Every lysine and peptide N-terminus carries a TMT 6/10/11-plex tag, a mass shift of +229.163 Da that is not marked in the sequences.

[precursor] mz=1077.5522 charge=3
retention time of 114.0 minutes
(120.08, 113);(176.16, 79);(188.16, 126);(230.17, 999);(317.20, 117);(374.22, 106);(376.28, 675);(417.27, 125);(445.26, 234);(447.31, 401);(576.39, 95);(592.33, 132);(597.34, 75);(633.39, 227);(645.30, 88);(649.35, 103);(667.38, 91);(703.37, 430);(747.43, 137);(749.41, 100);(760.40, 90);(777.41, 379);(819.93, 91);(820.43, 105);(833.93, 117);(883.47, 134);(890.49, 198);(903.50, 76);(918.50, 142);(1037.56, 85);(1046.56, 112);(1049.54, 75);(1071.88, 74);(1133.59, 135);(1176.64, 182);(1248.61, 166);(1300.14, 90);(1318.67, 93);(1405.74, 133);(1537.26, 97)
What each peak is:
376.28,y1 +K
447.31,y2 +A
633.39,y3 +W
747.43,y4 +N
918.50,y6 +GN
1046.56,y8 +GA
1133.59,y9 +S
1318.67,y11 +GQ
317.20,b1 +S
374.22,b2 +G
445.26,b3 +A
592.33,b4 +F
649.35,b5 +G
777.41,b6 +Q
890.49,b7 +I
1037.56,b8 +F
597.34,b9^2 +R
1405.74,b11 +PD
703.37,b11^2
760.40,b12^2 +N
833.93,b13^2 +F
883.47,b14^2 +V
1049.54,b17^2 +FGQ
1176.64,b9-NH3
417.27,a3
749.41,a6
1071.88,parent-NH3^3
120.08,immonium F
230.17,intact tag
ID: SGAFGQIFRPDNFVFGQSGAGNNWAK (99%)
Modifications: only the fixed ones; Formula: C142[13C]8H218N38[15N]2O40; Monoisotopic mass: 3229.6463 Da; Mass error: -3.6 ppm; Matched intensity: 84%; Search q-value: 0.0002; Protein: Tubulin beta-2 chain (betaTub85D, P61857); Residues the ladder does not order: P10-D11, G16-Q17, G19-A20, G21-N22

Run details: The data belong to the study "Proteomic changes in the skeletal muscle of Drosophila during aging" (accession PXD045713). Origin (species): Drosophila melanogaster. Recorded for this sample: run type: fraction series; strain: w1118; material: thorax (skeletal muscle), male; mixed conditions: age 1 week and 8 weeks; fraction: 15. The digest was prepared with trypsin. Run on Orbitrap Fusion, fragmented with HCD.